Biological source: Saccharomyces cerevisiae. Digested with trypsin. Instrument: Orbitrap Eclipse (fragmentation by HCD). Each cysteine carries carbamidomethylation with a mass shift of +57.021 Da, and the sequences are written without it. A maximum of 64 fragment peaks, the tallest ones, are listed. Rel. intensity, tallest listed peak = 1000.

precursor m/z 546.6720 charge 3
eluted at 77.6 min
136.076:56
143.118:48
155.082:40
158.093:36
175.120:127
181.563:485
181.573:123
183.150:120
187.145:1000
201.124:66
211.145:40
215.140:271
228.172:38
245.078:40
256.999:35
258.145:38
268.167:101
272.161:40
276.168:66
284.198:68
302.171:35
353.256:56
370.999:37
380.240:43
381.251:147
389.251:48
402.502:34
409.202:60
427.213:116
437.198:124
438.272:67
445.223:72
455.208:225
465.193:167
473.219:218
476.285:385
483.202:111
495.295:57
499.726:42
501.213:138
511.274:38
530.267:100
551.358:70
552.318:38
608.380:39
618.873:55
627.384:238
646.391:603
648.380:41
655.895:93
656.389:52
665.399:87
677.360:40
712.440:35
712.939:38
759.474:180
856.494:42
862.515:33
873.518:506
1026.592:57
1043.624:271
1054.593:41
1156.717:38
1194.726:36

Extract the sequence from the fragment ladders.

From precursor m/z 546.6720 and charge 3+, the neutral mass comes to 1636.994 Da.

y series, reading in from the C-terminus, initial value water plus a proton (19.018):
y1 175.120: +156.102 = R
y2 276.168: +101.048 = T
y3 389.251: +113.083 = L/I
y4 476.285: +87.034 = S
y 646.391: +170.106 = maybe A + V, or G + L/I; order not shown
y 759.474: +113.083 = L/I
y 873.518: +114.044 = N
y 1043.624: +170.106 = maybe A + V, or G + L/I; order not shown
y 1156.717: +113.093 = L/I
Final y -> MH+: 481.28 = a gap that this step does not resolve

Partial sequence: <481.28>L<170.106>NL<170.106>SLTR. Read L as L or I.

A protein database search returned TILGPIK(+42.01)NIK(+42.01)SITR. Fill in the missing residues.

- TILGP: calculated 481.290, observed 481.28
- K(+42.01): calculated 170.106, observed 170.106
- K(+42.01): calculated 170.106, observed 170.106
Total: 1636.988 Da calculated, 1636.994 Da from the precursor.

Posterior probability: 90%
Annotated peaks:
143.12,Imm-K(ac)
155.08,internal-GP
158.09,y1-NH3
175.12,y1
183.15,internal-PI-CO
187.15,a2
201.12,internal-SI
211.15,internal-PI
215.14,b2
258.15,internal-K(+42.01)S
268.17,internal-LGP
276.17,y2
284.20,internal-IK(+42.01)
302.17,internal-SIT
380.24,y6++
381.25,internal-PIK(+42.01)
389.25,y3
438.27,internal-GPIK(+42.01)
476.29,y4
495.30,internal-PIK(+42.01)N
608.38,internal-PIK(+42.01)NI
618.87,y10-NH3++
627.38,y10++
646.39,y5
655.90,y11++
712.44,y12++
712.94,y12++ isotope
759.47,y6
856.49,y7-NH3
873.52,y7
1026.59,y8-NH3
1043.62,y8
1156.72,y9